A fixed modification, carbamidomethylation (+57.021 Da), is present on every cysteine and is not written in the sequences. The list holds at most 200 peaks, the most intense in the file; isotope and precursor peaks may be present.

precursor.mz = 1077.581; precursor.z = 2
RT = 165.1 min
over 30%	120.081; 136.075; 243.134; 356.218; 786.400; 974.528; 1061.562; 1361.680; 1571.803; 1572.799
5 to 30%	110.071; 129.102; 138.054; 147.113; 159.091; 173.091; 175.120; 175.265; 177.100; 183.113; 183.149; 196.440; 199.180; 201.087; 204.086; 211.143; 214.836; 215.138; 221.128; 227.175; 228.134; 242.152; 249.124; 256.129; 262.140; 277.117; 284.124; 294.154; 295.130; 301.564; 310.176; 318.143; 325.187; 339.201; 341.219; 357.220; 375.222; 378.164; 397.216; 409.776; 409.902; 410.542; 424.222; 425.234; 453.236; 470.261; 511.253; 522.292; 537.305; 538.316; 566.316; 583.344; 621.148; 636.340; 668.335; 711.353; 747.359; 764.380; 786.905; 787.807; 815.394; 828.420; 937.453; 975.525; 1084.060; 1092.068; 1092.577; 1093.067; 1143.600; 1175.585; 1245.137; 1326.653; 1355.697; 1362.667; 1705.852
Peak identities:
243.134: b2
356.218: b3
1571.803: y14
120.081: Imm-F
1361.680: y12
974.528: y8
1572.799: y14 13C
786.400: y14^2
1061.562: y9
129.102: y1-H2O
228.134: internal-LN
147.113: y1
786.905: y14^2 13C
975.525: y8 13C
341.219: internal-LLN
522.292: y4
375.222: y3
262.140: y2
183.149: internal-PL-CO
227.175: internal-LL
215.138: a2
636.340: y5
211.143: internal-PL
199.180: internal-LL-CO
747.359: y6-NH3
242.152: internal-IQ
470.261: internal-ELLN
511.253: internal-PLGEN
566.316: b5-NH3
325.187: internal-LNP
583.344: b5
339.201: internal-PIQ
357.220: b3 13C
Top hit: IELLNPLGENSPIQNFLDK (prob. 95%)
Formula: C97H156N24O31; Share of listed intensity explained: 56%; Bond coverage: 11 of 18; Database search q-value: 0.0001; Neutral mass: 2153.147 Da; Residues whose order the peaks leave open: I1-E2, L4-N5, P6-L7, G8-N10, P12-Q14

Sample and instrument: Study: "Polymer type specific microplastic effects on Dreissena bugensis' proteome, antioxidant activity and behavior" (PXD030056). The sample was sourced from Dreissena rostriformis bugensis. Experimental condition: material: digestive gland. Protease used: trypsin. MS instrument: Q Exactive HF-X.